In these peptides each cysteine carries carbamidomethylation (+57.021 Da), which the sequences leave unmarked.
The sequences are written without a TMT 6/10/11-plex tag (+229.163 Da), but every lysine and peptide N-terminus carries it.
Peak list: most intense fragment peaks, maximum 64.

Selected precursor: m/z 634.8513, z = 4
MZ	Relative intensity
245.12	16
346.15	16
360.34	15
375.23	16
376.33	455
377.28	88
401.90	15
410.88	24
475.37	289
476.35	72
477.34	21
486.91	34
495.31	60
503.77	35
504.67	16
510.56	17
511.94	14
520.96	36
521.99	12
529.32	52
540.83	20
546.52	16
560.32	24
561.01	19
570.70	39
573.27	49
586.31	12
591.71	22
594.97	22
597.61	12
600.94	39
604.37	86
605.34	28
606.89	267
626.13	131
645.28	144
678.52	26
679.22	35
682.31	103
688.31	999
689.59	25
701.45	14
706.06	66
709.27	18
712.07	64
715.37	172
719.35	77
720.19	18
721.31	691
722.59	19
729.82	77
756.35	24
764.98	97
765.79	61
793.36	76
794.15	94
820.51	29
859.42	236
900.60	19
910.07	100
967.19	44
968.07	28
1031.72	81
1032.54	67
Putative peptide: CILHLRPYFVGMTDEVK
Probability: 99%
Modifications: only the fixed ones
Precursor mass error: +0.5 ppm
Matched intensity: 69%
Cleavages seen: 9 of 16
Species: Paratrimastix pyriformis
Observed mass: 2535.376 Da
Peaks accounted for:
  688.31 b(15)+++
  721.31 b(16)+++
  376.33 y(1)
  475.37 y(2)
  606.89 b(13)+++
  859.42 b(12)++
  715.37 b(9)++
  645.28 b(14)+++
  764.98 b(10)++
  604.37 y(3)
  1031.72 b(15)++
  719.35 y(4)
  793.36 b(11)++
  967.19 b(14)++
  820.51 y(5)
  605.34 y(3) isotope
  410.88 y(5)++
  560.32 b(7)++
  720.19 y(4) isotope

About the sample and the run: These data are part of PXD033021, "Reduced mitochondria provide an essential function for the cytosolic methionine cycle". The sample was obtained from Paratrimastix pyriformis. Sample conditions: material: cells; tmt channels: differential centrifugation subcellular fractions (LOPIT). Cleavage enzyme: trypsin. MS instrument: Orbitrap Fusion | fragmentation: CID. Fragments were measured at unit resolution, so match them within 0.5 m/z.